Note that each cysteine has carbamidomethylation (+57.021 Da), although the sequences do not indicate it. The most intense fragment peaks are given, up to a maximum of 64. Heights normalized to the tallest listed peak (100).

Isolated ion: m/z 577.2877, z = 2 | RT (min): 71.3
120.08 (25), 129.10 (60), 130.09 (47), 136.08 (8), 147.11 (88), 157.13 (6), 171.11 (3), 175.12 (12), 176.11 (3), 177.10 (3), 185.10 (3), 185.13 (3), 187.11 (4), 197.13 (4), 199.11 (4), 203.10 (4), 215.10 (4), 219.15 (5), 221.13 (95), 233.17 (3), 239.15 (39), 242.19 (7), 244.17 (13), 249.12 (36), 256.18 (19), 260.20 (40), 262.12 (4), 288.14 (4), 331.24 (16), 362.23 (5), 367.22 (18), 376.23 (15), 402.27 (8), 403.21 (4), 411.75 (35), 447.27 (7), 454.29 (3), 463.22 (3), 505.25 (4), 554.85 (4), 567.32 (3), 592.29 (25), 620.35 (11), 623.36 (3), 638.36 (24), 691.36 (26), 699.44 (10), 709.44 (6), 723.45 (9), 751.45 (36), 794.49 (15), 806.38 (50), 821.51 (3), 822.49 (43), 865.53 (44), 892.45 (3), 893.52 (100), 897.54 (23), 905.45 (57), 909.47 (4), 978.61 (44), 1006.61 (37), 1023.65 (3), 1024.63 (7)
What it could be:
1. TFVDVSQMAR (0.99)
Chemical formula: C49H80N14O16S
Monoisotopic mass: 1152.5597 Da
Mass error: +1.0 ppm
Matched intensity: 27%
Bonds covered: 6 of 9
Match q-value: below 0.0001
From protein: AAA+ ATPase domain-containing protein (A0A8R2HQM3)
Precursor neutral mass: 1152.561 Da
What each peak is:
120.08 (25) (immonium F), 129.10 (60) (unassigned), 130.09 (47) (unassigned), 136.08 (8) (unassigned), 147.11 (88) (unassigned), 157.13 (6) (unassigned), 171.11 (3) (unassigned), 175.12 (12) (y1), 176.11 (3) (unassigned), 177.10 (3) (unassigned), 185.10 (3) (unassigned), 185.13 (3) (unassigned), 187.11 (4) (unassigned), 197.13 (4) (unassigned), 199.11 (4) (unassigned), 203.10 (4) (unassigned), 215.10 (4) (unassigned), 219.15 (5) (unassigned), 221.13 (95) (a2), 233.17 (3) (unassigned), 239.15 (39) (unassigned), 242.19 (7) (unassigned), 244.17 (13) (unassigned), 249.12 (36) (b2), 256.18 (19) (unassigned), 260.20 (40) (unassigned), 262.12 (4) (unassigned), 288.14 (4) (y5-NH3++), 331.24 (16) (unassigned), 362.23 (5) (unassigned), 367.22 (18) (unassigned), 376.23 (15) (unassigned), 402.27 (8) (unassigned), 403.21 (4) (unassigned), 411.75 (35) (unassigned), 447.27 (7) (unassigned), 454.29 (3) (unassigned), 463.22 (3) (b4), 505.25 (4) (y4), 554.85 (4) (unassigned), 567.32 (3) (unassigned), 592.29 (25) (y5), 620.35 (11) (unassigned), 623.36 (3) (unassigned), 638.36 (24) (unassigned), 691.36 (26) (y6), 699.44 (10) (unassigned), 709.44 (6) (unassigned), 723.45 (9) (unassigned), 751.45 (36) (unassigned), 794.49 (15) (unassigned), 806.38 (50) (y7), 821.51 (3) (unassigned), 822.49 (43) (unassigned), 865.53 (44) (unassigned), 892.45 (3) (unassigned), 893.52 (100) (unassigned), 897.54 (23) (unassigned), 905.45 (57) (y8), 909.47 (4) (unassigned), 978.61 (44) (unassigned), 1006.61 (37) (unassigned), 1023.65 (3) (unassigned), 1024.63 (7) (unassigned)

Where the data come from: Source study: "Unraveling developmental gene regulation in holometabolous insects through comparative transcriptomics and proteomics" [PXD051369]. The specimen is from Bombyx mori. Experimental condition: material: whole animal; time: pupa, day 3 post-pupation; stage: pupa. Peptides were generated by digestion with trypsin. Acquisition details: instrument Orbitrap Exploris 480, fragmentation HCD.